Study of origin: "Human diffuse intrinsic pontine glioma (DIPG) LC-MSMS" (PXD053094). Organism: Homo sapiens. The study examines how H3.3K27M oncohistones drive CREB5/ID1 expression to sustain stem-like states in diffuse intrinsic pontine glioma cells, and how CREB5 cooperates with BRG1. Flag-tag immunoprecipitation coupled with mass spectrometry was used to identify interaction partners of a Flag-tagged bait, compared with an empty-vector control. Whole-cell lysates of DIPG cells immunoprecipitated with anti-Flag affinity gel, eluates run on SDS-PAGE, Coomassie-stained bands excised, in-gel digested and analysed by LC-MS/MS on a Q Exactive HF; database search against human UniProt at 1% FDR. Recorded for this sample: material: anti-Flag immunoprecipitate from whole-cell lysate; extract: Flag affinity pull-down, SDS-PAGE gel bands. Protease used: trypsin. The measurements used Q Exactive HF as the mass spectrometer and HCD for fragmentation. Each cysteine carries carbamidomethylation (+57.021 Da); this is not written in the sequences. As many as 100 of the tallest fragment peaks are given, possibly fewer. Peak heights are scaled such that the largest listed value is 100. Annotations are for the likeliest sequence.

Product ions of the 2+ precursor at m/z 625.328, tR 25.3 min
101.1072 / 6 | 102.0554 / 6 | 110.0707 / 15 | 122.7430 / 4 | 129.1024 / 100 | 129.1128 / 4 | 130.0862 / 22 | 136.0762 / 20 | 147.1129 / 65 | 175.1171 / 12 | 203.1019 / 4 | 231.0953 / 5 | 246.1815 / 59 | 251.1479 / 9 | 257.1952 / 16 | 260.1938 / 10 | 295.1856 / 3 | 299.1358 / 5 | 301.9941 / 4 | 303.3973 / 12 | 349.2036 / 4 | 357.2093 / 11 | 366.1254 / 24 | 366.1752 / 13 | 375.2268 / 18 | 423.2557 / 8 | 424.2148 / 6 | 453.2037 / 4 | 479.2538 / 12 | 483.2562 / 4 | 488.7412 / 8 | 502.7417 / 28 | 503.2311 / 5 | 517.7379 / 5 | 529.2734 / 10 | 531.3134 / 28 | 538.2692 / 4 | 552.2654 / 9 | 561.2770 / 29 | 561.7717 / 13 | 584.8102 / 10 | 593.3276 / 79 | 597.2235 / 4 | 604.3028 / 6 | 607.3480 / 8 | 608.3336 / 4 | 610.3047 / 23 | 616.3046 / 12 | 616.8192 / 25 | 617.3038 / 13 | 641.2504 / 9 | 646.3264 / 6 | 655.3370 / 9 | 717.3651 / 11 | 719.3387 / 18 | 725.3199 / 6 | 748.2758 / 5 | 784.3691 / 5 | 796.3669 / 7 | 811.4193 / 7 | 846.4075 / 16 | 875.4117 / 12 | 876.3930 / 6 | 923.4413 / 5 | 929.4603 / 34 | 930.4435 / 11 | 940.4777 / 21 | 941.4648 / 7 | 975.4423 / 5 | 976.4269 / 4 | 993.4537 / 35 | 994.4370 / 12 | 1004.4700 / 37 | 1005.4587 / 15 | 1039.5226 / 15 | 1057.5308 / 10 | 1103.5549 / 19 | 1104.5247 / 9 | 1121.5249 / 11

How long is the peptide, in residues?
Its length is 11 residues.

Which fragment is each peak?
129.10: y(1)-18; 593.33: precursor-64^2; 147.11: y(1); 246.18: y(2); 1004.47: b(9); 993.45: y(9); 929.46: y(9)-64; 561.28: y(10)^2; 502.74: b(9)^2; 531.31: y(5); 616.82: precursor-17^2; 130.09: y(1)-17; 940.48: b(9)-64; 1103.55: b(10); 375.23: y(3); 719.34: b(6); 257.20: b(2); 846.41: y(8); 875.41: b(8); 717.37: y(7); 357.21: y(3)-18; 1104.52: y(10)-17; 552.27: b(10)^2; 655.34: b(6)-64; 102.06: immonium E; 101.11: a(1); 604.30: b(5); 975.44: y(9)-18; 976.43: y(9)-17

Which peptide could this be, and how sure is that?
KKM[Oxidation]EADGVEVK
Confidence: 99%

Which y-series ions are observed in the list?
y1, y2, y3, y5, y7, y8, y9 and y10.

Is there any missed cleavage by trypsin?
Missed after K1 and K2; count 2.

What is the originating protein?
Protein Red (IK, Q13123), residues 543 to 553.